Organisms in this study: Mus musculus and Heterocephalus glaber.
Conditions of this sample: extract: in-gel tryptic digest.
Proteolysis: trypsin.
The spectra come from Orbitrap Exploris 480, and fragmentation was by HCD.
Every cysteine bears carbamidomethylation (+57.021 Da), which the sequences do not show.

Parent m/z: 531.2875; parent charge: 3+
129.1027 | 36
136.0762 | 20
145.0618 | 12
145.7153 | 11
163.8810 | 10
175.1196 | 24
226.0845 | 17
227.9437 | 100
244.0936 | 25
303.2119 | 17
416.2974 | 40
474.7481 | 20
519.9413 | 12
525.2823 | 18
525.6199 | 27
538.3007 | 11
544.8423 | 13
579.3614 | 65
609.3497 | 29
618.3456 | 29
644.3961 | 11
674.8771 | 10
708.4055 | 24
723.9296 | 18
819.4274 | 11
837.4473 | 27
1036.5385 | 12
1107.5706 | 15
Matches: {"ENLKAAQEEYIKR": "confident"}
Elemental formula: C69H114N20O23; Precursor error: +2.6 ppm; Order taken from the database: E1-N2, A6-Q7
Matched peaks:
129.1027 | 36 <?>
136.0762 | 20 <Y immonium>
145.0618 | 12 <?>
145.7153 | 11 <?>
163.8810 | 10 <?>
175.1196 | 24 <y1>
226.0845 | 17 <b2-H2O>
227.9437 | 100 <?>
244.0936 | 25 <b2>
303.2119 | 17 <y2>
416.2974 | 40 <y3>
474.7481 | 20 <y7-NH3^2>
519.9413 | 12 <?>
525.2823 | 18 <precursor-H2O^3>
525.6199 | 27 <precursor-NH3^3>
538.3007 | 11 <b5-H2O>
544.8423 | 13 <?>
579.3614 | 65 <y4>
609.3497 | 29 <?>
618.3456 | 29 <y10^2>
644.3961 | 11 <?>
674.8771 | 10 <y11^2>
708.4055 | 24 <y5>
723.9296 | 18 <?>
819.4274 | 11 <y6-H2O>
837.4473 | 27 <y6>
1036.5385 | 12 <y8>
1107.5706 | 15 <y9>